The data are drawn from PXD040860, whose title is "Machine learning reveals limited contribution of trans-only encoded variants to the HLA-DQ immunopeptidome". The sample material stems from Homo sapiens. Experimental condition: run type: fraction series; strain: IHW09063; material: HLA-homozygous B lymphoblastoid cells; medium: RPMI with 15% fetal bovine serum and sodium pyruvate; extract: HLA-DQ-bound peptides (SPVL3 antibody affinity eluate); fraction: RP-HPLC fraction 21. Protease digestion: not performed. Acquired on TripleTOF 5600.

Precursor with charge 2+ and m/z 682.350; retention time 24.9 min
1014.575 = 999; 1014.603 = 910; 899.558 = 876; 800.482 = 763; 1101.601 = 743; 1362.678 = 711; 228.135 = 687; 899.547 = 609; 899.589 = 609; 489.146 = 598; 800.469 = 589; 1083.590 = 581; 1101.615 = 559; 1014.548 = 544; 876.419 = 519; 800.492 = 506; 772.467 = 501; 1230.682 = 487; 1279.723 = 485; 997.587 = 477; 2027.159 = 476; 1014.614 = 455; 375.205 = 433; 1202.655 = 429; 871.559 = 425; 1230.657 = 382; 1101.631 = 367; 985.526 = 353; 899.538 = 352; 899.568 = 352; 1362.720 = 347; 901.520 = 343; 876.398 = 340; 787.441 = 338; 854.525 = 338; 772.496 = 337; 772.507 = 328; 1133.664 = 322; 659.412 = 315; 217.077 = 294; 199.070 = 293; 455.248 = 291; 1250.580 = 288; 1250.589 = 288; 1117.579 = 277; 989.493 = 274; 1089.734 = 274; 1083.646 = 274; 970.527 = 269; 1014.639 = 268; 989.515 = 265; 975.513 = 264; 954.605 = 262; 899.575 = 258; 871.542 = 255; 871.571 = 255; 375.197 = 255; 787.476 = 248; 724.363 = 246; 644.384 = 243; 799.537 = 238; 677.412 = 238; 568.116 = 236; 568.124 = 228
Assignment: LNFIRGVVDSED
Estimated probability: 99%
Calculated mass: 1362.6779 Da | Matched intensity: 27% | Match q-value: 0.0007
Peak assignments: 228.135 is b2; 375.205 is b3; 644.384 is b5; 800.482 is b7; 871.559 is a8; 876.398 is y8; 899.547 is b8; 989.493 is y9; 1014.575 is b9; 1083.590 is b10-H2O; 1101.601 is b10; 1202.655 is a11; 1230.657 is b11; 1250.589 is y11